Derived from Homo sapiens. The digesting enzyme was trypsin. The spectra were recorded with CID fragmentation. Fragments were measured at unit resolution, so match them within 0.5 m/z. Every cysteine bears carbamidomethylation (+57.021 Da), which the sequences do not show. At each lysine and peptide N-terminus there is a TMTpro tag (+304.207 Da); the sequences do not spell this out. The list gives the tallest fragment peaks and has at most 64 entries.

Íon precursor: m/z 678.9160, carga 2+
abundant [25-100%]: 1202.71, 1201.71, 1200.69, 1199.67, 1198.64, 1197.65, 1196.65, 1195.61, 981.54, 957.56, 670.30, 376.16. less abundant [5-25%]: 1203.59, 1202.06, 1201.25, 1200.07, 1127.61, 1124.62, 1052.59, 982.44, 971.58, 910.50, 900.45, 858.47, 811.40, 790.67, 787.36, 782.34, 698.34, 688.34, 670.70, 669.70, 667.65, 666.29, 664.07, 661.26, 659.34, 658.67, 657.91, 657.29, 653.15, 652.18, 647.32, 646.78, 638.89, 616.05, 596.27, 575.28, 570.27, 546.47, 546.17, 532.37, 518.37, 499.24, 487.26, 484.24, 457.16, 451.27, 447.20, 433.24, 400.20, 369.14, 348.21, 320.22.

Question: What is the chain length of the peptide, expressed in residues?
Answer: The peptide is 11 residues long.

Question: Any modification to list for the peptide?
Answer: No modifications to list.

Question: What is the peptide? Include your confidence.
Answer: AAQLVLAGGPR, probability 0.99

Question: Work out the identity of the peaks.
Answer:
y5 457.16
y6 +L 570.27
y8 +LV 782.34
y9 +Q 910.50
y10 +A 981.54
b1 +A 376.16
b2 +A 447.20
b3 +Q 575.28
b4 +L 688.34
b5 +V 787.36
b6 +L 900.45
b7 +A 971.58
y4-NH3 369.14
a1 348.21
precursor-H2O++ 669.70
y10 M+1 982.44

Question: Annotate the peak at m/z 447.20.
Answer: The signal at m/z 447.20 is annotated b2: the first 2 residues (AA), charge 1+.

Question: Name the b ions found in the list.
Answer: b1, b2, b3, b4, b5, b6 and b7.

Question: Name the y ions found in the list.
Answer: y5, y6, y8, y9 and y10.

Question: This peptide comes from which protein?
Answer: SH2B adapter protein 2 (SH2B2, O14492), residues 427 to 437.